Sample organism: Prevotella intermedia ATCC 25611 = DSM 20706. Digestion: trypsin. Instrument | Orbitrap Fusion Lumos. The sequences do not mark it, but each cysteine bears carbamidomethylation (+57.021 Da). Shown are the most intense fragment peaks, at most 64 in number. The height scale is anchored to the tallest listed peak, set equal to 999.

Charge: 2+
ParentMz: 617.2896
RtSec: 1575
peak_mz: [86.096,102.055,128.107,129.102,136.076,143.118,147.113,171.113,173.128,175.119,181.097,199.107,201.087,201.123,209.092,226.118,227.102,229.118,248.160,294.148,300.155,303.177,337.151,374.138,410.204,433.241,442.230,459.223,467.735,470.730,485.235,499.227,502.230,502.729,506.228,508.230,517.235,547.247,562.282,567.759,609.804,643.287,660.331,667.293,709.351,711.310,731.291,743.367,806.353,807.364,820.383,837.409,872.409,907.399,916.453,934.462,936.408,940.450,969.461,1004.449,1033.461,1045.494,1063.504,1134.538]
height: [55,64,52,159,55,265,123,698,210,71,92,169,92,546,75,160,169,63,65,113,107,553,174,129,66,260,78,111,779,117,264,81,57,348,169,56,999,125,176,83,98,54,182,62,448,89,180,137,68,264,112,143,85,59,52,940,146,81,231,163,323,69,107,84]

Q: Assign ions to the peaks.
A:
- 175.119: y1+ +R
- 303.177: y2+ +Q
- 547.247: y4+ +ED
- 660.331: y5+ +I
- 807.364: y6+ +M(+15.99)
- 936.408: y7+ +E
- 1033.461: y8+ +P
- 517.235: y8++
- 567.759: y9++ +T
- 201.123: b2+ +VT
- 743.367: y6-CH4SO+
- 872.409: y7-CH4SO+
- 969.461: y8-CH4SO+
- 485.235: y8-CH4SO++
- 508.230: y8-H2O++
- 173.128: a2+
- 374.138: internal-PEM(+15.99)
- 731.291: internal-PEM(+15.99)IED
- 86.096: immonium L/I
- 102.055: immonium E

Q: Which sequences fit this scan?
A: {"VTPEM(+15.99)IEDQR": "near certain"}
Further peaks fit a co-eluting peptide: VAEPQFEGQTK (2+, m/z 617.31): y1+ 147.113, b2+ 171.113, y2+ 248.160, b3+ 300.155, y4+ 433.241, y5+ 562.282, y6+ 709.351, y7+ 837.409, y8+ 934.462, y9+ 1063.504, y10+ 1134.538